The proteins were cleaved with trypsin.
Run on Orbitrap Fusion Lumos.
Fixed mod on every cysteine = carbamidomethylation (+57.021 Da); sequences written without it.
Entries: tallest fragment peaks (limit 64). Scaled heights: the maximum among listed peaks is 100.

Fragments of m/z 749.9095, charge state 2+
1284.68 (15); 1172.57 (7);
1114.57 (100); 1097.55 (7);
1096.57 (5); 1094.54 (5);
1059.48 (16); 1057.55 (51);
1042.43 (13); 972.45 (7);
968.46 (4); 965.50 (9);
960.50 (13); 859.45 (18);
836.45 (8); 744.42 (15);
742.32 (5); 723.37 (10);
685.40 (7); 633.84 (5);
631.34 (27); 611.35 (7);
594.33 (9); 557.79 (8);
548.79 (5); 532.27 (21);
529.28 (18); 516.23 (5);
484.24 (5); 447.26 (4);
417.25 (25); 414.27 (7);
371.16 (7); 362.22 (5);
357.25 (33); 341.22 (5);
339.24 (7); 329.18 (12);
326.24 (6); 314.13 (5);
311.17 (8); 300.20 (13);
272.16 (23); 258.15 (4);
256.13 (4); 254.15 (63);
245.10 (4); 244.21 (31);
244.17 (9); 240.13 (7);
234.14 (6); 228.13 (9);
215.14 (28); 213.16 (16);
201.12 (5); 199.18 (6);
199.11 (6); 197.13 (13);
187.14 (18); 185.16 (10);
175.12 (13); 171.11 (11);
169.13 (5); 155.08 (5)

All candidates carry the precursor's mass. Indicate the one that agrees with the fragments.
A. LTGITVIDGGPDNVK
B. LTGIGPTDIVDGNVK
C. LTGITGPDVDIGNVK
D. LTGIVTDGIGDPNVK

B, that is, LTGIGPTDIVDGNVK. For the b and y ions, the match counts are 5 for A, 13 for B, 8 for C and 5 for D.

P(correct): 99%
Labelled peaks:
1114.57: y_11
254.15: b_3-H2O
1057.55: y_10
215.14: b_2
631.34: y_6
417.25: y_4
272.16: b_3
532.27: y_5
529.28: y_10++
859.45: y_8
187.14: a_2
213.16: internal IV
744.42: y_7
1284.68: y_13
197.13: b_2-H2O
960.50: y_9
329.18: internal TGIG
171.11: internal GI
185.16: internal IV-CO
244.17: a_3
228.13: internal GIG
557.79: y_11++
371.16: internal GPTD
1097.55: y_11-NH3
199.11: internal PT
1096.57: y_11-H2O
548.79: y_11-H2O++
633.84: y_13-H2O++
314.13: internal PTD
155.08: internal GP
256.13: internal GPT